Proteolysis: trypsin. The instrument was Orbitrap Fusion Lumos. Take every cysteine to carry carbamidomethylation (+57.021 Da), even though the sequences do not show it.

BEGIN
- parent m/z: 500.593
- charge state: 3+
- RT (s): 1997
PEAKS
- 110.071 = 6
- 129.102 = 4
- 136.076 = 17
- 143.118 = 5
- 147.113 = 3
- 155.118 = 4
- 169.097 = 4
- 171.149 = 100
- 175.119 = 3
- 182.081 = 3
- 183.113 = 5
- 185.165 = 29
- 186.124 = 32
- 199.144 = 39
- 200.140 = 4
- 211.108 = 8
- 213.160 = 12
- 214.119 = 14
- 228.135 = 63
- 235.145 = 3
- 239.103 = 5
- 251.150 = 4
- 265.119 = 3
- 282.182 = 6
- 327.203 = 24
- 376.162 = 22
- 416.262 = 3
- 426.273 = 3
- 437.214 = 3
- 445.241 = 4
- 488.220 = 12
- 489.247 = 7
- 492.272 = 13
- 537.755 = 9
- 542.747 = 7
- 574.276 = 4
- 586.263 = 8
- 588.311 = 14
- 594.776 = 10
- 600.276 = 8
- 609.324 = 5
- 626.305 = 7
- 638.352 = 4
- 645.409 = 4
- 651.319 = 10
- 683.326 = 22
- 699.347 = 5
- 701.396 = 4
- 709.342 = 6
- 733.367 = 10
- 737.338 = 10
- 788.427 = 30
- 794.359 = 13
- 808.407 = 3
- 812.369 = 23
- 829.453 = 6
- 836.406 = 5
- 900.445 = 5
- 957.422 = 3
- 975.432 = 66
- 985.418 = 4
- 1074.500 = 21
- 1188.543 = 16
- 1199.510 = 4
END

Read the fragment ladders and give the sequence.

The precursor has m/z 500.593 and charge 3+, which gives a neutral mass of 1498.757 Da.

We read the y series from the C-terminus, starting from water plus a proton (19.018):
y1 182.081: +163.063 = Y
y2 239.103: +57.022 = G
y3 376.162: +137.059 = H
y4 489.247: +113.085 = L/I
y5 626.305: +137.058 = H
y6 683.326: +57.021 = G
y7 812.369: +129.043 = E
y8 975.432: +163.063 = Y
y9 1074.500: +99.068 = V
y10 1188.543: +114.043 = N
The gap from the last y ion to the whole peptide (MH+) is 311.22, which corresponds to an unresolved gap

We read the b series from the N-terminus, starting from a proton (1.007):
b2 199.144: +198.137 = perhaps V + V
b4 426.273: +227.129 = a gap consistent with A + R, or L/I + N, or Q + V

Given the precursor mass, the b ion at 199.144 and the y ion at 1188.543 break bonds that are 113.08 apart: L/I

Together the steps give {198.137}LNVYEGHLHGY, with each open stretch written as its mass. Each L may be isoleucine.

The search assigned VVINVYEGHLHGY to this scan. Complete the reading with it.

The gap of 198.137 is VV, calculated 198.137.
The peptide's calculated mass is 1498.757 Da.

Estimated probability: 99%
Annotation:
imm H 110.071
imm Y 136.076
a2 171.149
y1 182.081
VI-28 internal 185.165
NV-28 internal 186.124
b2 199.144
IN-28 internal 200.140
VI internal 213.160
NV internal 214.119
IN internal 228.135
y2 239.103
HL internal 251.150
VIN internal 327.203
y3 376.162
b4 426.273
EGHL internal 437.214
y8(2+) 488.220
y4 489.247
y9(2+) 537.755
y10-17(2+) 586.263
y10(2+) 594.776
y5 626.305
y11(2+) 651.319
y6 683.326
y7-18 794.359
y7 812.369
y8-18 957.422
y8 975.432
y9 1074.500
y10 1188.543